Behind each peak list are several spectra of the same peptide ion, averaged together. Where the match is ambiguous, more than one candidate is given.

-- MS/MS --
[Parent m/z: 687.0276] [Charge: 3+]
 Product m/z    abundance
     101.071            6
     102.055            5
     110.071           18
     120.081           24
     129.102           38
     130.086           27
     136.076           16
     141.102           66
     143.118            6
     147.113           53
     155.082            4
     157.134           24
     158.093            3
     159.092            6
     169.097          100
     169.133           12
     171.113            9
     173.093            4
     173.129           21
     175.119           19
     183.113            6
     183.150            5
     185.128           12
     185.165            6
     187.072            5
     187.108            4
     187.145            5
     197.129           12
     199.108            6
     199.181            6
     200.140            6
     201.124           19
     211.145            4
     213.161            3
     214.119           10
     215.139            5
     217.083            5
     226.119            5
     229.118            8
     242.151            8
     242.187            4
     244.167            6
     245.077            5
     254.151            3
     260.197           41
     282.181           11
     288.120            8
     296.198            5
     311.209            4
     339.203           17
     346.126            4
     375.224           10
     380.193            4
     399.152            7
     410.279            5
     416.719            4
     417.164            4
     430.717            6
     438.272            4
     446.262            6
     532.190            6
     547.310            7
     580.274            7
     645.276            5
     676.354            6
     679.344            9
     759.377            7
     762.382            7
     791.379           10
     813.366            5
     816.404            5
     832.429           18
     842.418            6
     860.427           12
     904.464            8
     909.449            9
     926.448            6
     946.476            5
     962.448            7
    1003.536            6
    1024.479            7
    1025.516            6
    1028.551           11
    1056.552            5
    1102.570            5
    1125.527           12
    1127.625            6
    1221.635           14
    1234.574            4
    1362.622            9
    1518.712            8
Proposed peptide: PAIGVGAGNTPVVIDETADIK + a sodium ion in place of a proton (+21.982 Da) (site open)
Assignment confidence: 99%
Fragment assignments:
147.11  y1 +K
260.20  y2 +I
375.22  y3 +D
446.26  y4 +A
547.31  y5 +T
676.35  y6 +E
813.37  y7 +D[Cation:Na]
926.45  y8 +I
1025.52  y9 +V
1221.64  y11 +PV
169.10  b2 +PA
282.18  b3 +I
339.20  b4 +G
438.27  b5 +V
129.10  y1-H2O
130.09  y1-NH3
242.19  y2-H2O
141.10  a2
311.21  a4
410.28  a5
214.12  internal GVG
242.15  internal AIG
288.12  internal TAD
296.20  internal PVV
417.16  internal ETAD
102.06  imm E

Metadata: Origin (species): Escherichia coli. Fragmentation technique: HCD.